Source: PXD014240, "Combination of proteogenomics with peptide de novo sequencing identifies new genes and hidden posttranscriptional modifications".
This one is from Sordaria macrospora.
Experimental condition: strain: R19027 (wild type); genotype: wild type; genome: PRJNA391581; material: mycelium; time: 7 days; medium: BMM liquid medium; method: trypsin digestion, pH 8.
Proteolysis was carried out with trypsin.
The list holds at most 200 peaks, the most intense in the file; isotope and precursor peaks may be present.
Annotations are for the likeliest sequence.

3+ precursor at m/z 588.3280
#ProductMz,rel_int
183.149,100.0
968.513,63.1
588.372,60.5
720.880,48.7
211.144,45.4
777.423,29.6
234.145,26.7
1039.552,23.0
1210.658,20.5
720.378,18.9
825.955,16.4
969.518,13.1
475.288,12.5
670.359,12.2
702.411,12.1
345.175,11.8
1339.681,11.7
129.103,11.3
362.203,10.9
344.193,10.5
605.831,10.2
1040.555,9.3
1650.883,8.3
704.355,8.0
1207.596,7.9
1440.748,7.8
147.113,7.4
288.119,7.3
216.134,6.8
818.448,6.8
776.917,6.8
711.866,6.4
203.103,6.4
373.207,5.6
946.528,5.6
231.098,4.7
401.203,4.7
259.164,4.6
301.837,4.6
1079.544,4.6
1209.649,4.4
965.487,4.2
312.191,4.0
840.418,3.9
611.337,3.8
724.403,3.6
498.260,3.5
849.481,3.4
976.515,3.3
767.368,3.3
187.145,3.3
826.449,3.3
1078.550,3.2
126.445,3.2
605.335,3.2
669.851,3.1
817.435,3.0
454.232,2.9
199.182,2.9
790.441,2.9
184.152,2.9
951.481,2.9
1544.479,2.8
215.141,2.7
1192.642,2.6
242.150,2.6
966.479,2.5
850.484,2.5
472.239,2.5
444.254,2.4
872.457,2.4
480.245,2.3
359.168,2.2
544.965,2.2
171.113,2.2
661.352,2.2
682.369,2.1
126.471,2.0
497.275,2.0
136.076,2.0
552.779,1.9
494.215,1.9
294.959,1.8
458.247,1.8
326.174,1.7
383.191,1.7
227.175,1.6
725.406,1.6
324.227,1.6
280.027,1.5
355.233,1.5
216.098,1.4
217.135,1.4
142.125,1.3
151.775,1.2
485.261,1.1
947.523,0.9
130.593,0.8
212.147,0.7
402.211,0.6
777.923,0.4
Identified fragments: no assignments
Hits: unidentified